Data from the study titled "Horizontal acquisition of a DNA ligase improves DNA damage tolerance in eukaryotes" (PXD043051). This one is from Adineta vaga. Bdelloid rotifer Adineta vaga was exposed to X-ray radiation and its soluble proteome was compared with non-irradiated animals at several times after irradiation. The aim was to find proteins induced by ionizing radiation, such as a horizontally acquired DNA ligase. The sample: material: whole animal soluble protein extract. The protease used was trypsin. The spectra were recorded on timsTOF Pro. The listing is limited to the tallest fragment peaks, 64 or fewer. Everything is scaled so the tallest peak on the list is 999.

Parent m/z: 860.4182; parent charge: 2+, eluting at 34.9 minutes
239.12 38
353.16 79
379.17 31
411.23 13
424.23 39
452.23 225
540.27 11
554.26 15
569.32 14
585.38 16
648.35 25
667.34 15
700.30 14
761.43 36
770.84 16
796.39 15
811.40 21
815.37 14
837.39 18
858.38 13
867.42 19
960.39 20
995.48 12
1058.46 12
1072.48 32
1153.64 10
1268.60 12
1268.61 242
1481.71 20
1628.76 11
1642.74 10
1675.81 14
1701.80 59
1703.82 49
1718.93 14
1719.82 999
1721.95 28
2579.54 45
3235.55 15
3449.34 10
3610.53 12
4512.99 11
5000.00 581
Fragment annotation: 1719.82 -> p; 452.23 -> b4; 353.16 -> b3; 424.23 -> a4; 239.12 -> b2; 761.43 -> b7; 1072.48 -> y8; 648.35 -> b6; 1481.71 -> y12; 700.30 -> y5; 411.23 -> y3; 1268.60 -> y10; 540.27 -> y4
Assignment: THNVPVLVC[+57.0215]C[+57.0215]ETYK (0.99)
Modified residues: carbamidomethylation on C9 and carbamidomethylation on C10
Molecular formula: C74H118N20O23S2
Cleavages seen: 8 of 13
Order taken from the database: T1-H2, P5-V6, V8-C9, T12-K14